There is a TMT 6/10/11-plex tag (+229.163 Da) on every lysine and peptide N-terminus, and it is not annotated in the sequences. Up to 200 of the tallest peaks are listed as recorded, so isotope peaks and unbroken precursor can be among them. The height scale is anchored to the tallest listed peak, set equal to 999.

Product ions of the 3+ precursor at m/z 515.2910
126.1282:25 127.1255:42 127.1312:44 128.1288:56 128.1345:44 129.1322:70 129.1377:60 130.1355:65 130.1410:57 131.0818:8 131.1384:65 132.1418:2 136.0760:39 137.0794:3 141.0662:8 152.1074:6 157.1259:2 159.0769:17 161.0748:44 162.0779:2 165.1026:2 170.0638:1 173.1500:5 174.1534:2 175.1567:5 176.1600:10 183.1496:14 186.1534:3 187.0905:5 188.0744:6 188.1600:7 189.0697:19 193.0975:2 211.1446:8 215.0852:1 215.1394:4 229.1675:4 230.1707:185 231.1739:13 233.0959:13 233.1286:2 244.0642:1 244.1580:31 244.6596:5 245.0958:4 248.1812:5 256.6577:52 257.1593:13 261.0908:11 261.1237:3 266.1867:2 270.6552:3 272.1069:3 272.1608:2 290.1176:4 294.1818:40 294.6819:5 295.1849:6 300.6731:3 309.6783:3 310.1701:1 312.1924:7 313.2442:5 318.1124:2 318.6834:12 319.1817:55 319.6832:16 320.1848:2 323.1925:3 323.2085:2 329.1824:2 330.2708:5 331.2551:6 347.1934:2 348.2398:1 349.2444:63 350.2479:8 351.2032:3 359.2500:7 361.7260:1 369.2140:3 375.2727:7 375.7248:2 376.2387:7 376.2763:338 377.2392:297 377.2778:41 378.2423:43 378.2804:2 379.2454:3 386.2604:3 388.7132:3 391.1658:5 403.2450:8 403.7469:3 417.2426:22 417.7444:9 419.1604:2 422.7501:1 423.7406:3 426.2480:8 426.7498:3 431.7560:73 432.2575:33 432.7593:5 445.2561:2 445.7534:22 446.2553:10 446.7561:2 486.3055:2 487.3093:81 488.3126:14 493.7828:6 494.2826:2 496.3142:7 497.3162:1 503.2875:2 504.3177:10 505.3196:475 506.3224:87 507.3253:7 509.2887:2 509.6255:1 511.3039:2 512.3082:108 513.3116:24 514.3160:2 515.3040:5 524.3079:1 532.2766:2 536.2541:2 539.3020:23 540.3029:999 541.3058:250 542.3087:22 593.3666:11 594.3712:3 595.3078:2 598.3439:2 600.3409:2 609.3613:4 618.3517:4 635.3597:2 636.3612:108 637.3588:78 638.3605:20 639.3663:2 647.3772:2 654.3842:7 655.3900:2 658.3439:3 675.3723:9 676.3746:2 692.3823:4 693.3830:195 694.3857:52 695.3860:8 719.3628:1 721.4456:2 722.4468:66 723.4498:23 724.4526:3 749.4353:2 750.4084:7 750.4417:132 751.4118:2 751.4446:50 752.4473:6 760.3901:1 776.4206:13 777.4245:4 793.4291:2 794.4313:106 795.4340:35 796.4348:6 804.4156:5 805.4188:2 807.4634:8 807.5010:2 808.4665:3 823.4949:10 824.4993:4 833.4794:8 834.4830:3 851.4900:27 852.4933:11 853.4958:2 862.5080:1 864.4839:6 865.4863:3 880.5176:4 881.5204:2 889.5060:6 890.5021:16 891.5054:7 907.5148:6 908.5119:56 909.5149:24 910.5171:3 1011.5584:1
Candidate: FYPLTGMEK, 0.99
Chemical formula: C67[13C]8H116N12[15N]2O18S
Calculated monoisotopic mass: 1542.8522 Da
Bond coverage: 8 of 8
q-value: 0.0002
Source protein: Arginine kinase 1 (Argk1, P48610)
Position in protein: 167-175
Organism: Drosophila melanogaster
Assignments:
  376.2763 y(1)
  505.3196 y(2)
  636.3612 y(3)
  318.6834 y(3)++
  693.3830 y(4)
  347.1934 y(4)++
  794.4313 y(5)
  907.5148 y(6)
  377.2392 b(1)
  540.3029 b(2)
  750.4417 b(4)
  851.4900 b(5)
  908.5119 b(6)
  359.2500 y(1)-NH3
  487.3093 y(2)-H2O
  244.1580 y(2)-H2O++
  618.3517 y(3)-H2O
  309.6783 y(3)-H2O++
  310.1701 y(3)-NH3++
  675.3723 y(4)-H2O
  776.4206 y(5)-H2O
  388.7132 y(5)-H2O++
  889.5060 y(6)-H2O
  445.2561 y(6)-H2O++
  493.7828 y(7)-H2O++
  833.4794 b(5)-H2O
  890.5021 b(6)-H2O
  349.2444 a(1)
  512.3082 a(2)
  609.3613 a(3)
  722.4468 a(4)
  823.4949 a(5)
  880.5176 a(6)
  509.2887 p-H2O+++
  131.0818 internal TG-CO
  141.0662 internal TG-H2O
  159.0769 internal TG
  161.0748 internal GM-CO
  183.1496 internal PL-CO
  189.0697 internal GM
  211.1446 internal PL
  215.1394 internal LT
  233.0959 internal ME-CO
  233.1286 internal YP-CO
  261.0908 internal ME
  261.1237 internal YP
  272.1069 internal TGM-H2O
  272.1608 internal LTG
  290.1176 internal TGM
  294.1818 internal PLT-H2O
  312.1924 internal PLT
  318.1124 internal GME
  369.2140 internal PLTG
  419.1604 internal TGME
  136.0760 immonium Y
  230.1707 cleaved tag
  126.1282 tag reporter
  127.1255 tag reporter
  127.1312 tag reporter
  128.1288 tag reporter
  128.1345 tag reporter
  129.1322 tag reporter
  129.1377 tag reporter
  130.1355 tag reporter
  130.1410 tag reporter
  131.1384 tag reporter
  132.1418 tag reporter isotope
  137.0794 immonium Y isotope
  162.0779 internal GM-CO isotope
  231.1739 cleaved tag isotope
  244.6596 y(2)-H2O++ isotope
  295.1849 internal PLT-H2O isotope
  350.2479 a(1) isotope
  377.2778 y(1) isotope
  378.2423 b(1) isotope
  378.2804 y(1) 2nd isotope
  379.2454 b(1) 2nd isotope
  488.3126 y(2)-H2O isotope
  494.2826 y(7)-H2O++ isotope
  506.3224 y(2) isotope
  507.3253 y(2) 2nd isotope
  509.6255 p-H2O+++ isotope
  513.3116 a(2) isotope
  514.3160 a(2) 2nd isotope
  541.3058 b(2) isotope
  542.3087 b(2) 2nd isotope
  637.3588 y(3) isotope
  638.3605 y(3) 2nd isotope
  639.3663 y(3) 3rd isotope
  676.3746 y(4)-H2O isotope
  694.3857 y(4) isotope
  695.3860 y(4) 2nd isotope
  723.4498 a(4) isotope
  724.4526 a(4) 2nd isotope
  751.4446 b(4) isotope
  752.4473 b(4) 2nd isotope
  777.4245 y(5)-H2O isotope
  795.4340 y(5) isotope
  796.4348 y(5) 2nd isotope
  824.4993 a(5) isotope
  834.4830 b(5)-H2O isotope
  852.4933 b(5) isotope
  853.4958 b(5) 2nd isotope
  881.5204 a(6) isotope
  891.5054 b(6)-H2O isotope
  909.5149 b(6) isotope
  910.5171 b(6) 2nd isotope

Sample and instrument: Sample from Drosophila melanogaster. Recorded for this sample: run type: fraction series; strain: w1118; material: thorax (skeletal muscle), male; mixed conditions: age 1 week and 8 weeks; fraction: 11. Digestion protease: trypsin. MS2 spectra: HCD, acquired on Orbitrap Fusion.